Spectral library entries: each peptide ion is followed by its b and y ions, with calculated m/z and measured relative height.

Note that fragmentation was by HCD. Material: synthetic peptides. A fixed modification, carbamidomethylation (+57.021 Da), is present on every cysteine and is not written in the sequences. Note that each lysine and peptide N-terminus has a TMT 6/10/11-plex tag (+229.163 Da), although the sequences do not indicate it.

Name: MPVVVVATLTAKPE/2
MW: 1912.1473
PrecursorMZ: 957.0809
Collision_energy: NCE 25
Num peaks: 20
245.113 3 y2
361.211 48 b1
557.332 5 b3
602.371 9 y3
656.400 12 b4
673.408 6 y4
755.469 10 b5
774.456 9 y5
835.028 100 b12++
854.537 9 b6
887.540 3 y6
925.574 6 b7
988.588 6 y7
1026.622 2 b8
1059.625 7 y8
1158.693 6 y9
1240.754 2 b10
1257.762 5 y10
1356.830 2 y11
1552.951 7 y13

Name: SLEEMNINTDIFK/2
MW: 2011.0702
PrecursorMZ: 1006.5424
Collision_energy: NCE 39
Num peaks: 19
317.202 56 b1
376.276 100 y1
430.286 33 b2
523.344 65 y2
559.329 53 b3
636.428 65 y3
688.371 69 b4
751.455 18 y4
819.412 34 b5
852.503 14 y5
933.455 59 b6
966.546 20 y6
1046.539 18 b7
1079.630 7 y7
1160.582 7 b8
1193.673 6 y8
1324.713 5 y9
1376.656 17 b10
1489.741 4 b11

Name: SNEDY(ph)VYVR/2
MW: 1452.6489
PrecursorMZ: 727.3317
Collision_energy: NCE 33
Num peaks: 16
175.119 100 y1
274.187 21 y2
317.202 18 b1
431.245 16 b2
437.251 10 y3
536.319 3 y4
560.288 17 b3
675.315 68 b4
779.349 58 y5
894.376 12 y6
918.344 30 b5
1017.413 42 b6
1023.418 3 y7
1137.461 10 y8
1180.476 40 b7
1279.545 34 b8

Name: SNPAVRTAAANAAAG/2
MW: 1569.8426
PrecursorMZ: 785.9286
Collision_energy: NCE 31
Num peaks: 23
147.076 3 y2
218.114 1 y3
289.151 1 y4
317.202 10 b1
431.245 18 b2
478.280 2 b7++
513.798 3 b8++
549.317 3 b9++
584.835 3 b10++
599.335 3 b4
641.857 26 b11++
677.375 49 b12++
698.403 6 b5
712.894 100 b13++
748.413 73 b14++
873.454 2 y10
1026.589 1 b8
1043.559 1 y12
1140.612 12 y13
1168.664 2 b10
1254.655 5 y14
1282.707 2 b11
1353.744 2 b12

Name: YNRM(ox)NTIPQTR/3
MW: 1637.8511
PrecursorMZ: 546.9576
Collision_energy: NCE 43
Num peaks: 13
175.119 48 y1
251.143 8 y4++
276.167 8 y2
332.192 13 b3++
393.234 11 b1
404.225 23 y3
501.278 100 y4
507.276 16 b2
513.255 7 b6++
569.797 3 b7++
614.362 17 y5
715.410 9 y6
829.453 11 y7

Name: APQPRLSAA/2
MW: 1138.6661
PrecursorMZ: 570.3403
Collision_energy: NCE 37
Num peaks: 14
161.092 7 y2
248.124 4 y3
301.207 81 b1
390.240 31 b5++
398.260 4 b2
420.240 6 y8++
446.782 3 b6++
490.298 8 b7++
517.309 2 y5
525.817 12 b8++
526.319 84 b3
614.362 21 y6
742.421 3 y7
839.473 100 y8

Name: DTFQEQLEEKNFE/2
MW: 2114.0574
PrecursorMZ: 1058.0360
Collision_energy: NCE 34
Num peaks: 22
295.129 5 y2
345.197 100 b1
446.245 33 b2
593.313 31 b3
721.372 38 b4
766.430 38 y4
850.414 41 b5
853.954 31 b10++
895.472 30 y5
910.975 71 b11++
978.473 41 b6
984.509 34 b12++
1024.515 28 y6
1091.557 21 b7
1137.599 18 y7
1220.600 20 b8
1265.657 13 y8
1349.642 17 b9
1394.700 16 y9
1522.759 7 y10
1669.827 7 y11
1770.875 5 y12

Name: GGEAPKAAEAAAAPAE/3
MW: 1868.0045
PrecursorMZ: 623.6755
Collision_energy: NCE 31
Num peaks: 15
148.060 4 y1
219.098 8 y2
316.150 71 y3
387.187 8 y4
473.256 2 b3
499.805 5 b6++
535.324 5 b7++
544.293 3 b4
570.843 7 b8++
635.364 19 b9++
670.882 22 b10++
706.401 37 b11++
741.919 84 b12++
777.438 100 b13++
861.483 2 b15++